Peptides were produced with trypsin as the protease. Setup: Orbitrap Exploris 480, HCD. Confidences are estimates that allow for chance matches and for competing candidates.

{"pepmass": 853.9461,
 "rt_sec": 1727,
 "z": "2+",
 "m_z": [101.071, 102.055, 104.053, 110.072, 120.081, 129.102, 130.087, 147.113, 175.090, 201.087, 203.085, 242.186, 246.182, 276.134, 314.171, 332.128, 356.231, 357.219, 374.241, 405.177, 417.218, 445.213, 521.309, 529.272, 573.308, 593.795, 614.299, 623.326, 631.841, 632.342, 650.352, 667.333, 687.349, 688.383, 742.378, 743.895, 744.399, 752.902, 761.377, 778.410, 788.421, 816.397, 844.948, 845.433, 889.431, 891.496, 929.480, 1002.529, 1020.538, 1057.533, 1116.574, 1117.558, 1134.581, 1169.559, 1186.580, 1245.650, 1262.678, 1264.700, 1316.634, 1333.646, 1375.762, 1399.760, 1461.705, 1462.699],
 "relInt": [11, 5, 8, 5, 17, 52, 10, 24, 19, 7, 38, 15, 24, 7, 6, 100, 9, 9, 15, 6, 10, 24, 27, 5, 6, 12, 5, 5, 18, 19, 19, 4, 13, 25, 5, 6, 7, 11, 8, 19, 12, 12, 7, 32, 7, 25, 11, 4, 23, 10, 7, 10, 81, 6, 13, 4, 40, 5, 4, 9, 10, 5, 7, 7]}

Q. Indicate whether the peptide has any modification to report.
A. Nope.

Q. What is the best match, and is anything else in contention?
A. MAELKNELQEFQVK, confident

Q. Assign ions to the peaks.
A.
101.07 → Q immonium
102.06 → E immonium
104.05 → M immonium
120.08 → F immonium
129.10 → y1-H2O
130.09 → y1-NH3
147.11 → y1
175.09 → a2
201.09 → internal AE
203.09 → b2
242.19 → internal LK
246.18 → y2
276.13 → internal FQ
314.17 → internal AEL
332.13 → b3
356.23 → y3-H2O
374.24 → y3
405.18 → internal QEF
417.22 → a4
445.21 → b4
521.31 → y4
529.27 → b9++
573.31 → b5
593.80 → b10++
623.33 → y10-NH3++
631.84 → y10++
632.34 → y5-H2O
650.35 → y5
667.33 → b11++
687.35 → b6
688.38 → y11++
743.90 → y12-H2O++
744.40 → y12-NH3++
752.90 → y12++
778.41 → y6
788.42 → y13++
816.40 → b7
845.43 → parent-NH3++
891.50 → y7
929.48 → b8
1002.53 → y8-H2O
1020.54 → y8
1057.53 → b9
1116.57 → y9-H2O
1117.56 → y9-NH3
1134.58 → y9
1169.56 → b10-NH3
1186.58 → b10
1245.65 → y10-NH3
1262.68 → y10
1333.65 → b11
1375.76 → y11
1461.71 → b12
1462.70 → b12 13C

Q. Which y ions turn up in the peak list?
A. y1, y2, y3, y4, y5, y6, y7, y8, y9, y10, y11, y12 and y13.

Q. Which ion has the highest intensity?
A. At m/z 332.128: b3, corresponding to the first 3 residues (MAE), charge 1+.

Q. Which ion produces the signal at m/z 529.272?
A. Ion: b9++. m/z: 529.272. Corresponds to the first 9 residues (MAELKNELQ), charge 2+.

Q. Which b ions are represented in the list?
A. b2, b3, b4, b5, b6, b7, b8, b9, b10, b11 and b12.